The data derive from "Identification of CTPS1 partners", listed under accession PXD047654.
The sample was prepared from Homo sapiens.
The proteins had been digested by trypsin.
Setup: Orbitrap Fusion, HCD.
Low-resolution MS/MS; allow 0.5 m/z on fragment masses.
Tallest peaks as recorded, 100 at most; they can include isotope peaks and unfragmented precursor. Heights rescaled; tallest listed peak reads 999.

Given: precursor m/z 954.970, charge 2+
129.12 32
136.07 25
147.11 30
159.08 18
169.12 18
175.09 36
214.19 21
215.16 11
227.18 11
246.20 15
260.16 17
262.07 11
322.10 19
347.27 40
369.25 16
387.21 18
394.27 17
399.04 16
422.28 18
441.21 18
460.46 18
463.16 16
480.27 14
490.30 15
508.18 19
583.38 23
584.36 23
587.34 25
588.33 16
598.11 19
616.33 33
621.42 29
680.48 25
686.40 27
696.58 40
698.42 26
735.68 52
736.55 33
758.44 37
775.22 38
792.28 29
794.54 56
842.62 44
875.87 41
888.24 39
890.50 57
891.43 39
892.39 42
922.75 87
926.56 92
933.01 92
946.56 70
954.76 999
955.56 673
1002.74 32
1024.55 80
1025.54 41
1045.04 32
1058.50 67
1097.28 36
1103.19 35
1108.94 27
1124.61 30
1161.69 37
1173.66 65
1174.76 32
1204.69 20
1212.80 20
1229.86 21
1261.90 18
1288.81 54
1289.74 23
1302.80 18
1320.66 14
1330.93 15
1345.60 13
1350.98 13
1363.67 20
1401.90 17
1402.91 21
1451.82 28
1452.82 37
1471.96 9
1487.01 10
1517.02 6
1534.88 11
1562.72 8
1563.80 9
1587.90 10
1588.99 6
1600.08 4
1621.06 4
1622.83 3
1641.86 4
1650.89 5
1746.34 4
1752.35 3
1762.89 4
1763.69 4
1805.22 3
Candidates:
- TGYGELN(deam)GNAGEREISLK, 90%
Molecular formula: C80H129N23O31
Theoretical neutral mass: 1907.9225 Da
Backbone bonds with an ion: 11 of 17
Measured neutral mass: 1907.925 Da
Ion assignments:
129.12: y1-H2O
136.07: imm Y
147.11: y1
159.08: b2
260.16: y2
322.10: b3
347.27: y3
460.46: y4
480.27: a5
490.30: b5-H2O
508.18: b5
587.34: y11++
621.42: b6
775.22: b8-H2O
794.54: y15++
875.87: y16++
1002.74: y9
1173.66: y11
1174.76: y11 13C
1288.81: y12
1289.74: y12 13C
1320.66: b13
1401.90: y13
1562.72: b15
1563.80: b15 13C
1587.90: y15
1588.99: y15 13C
1762.89: b17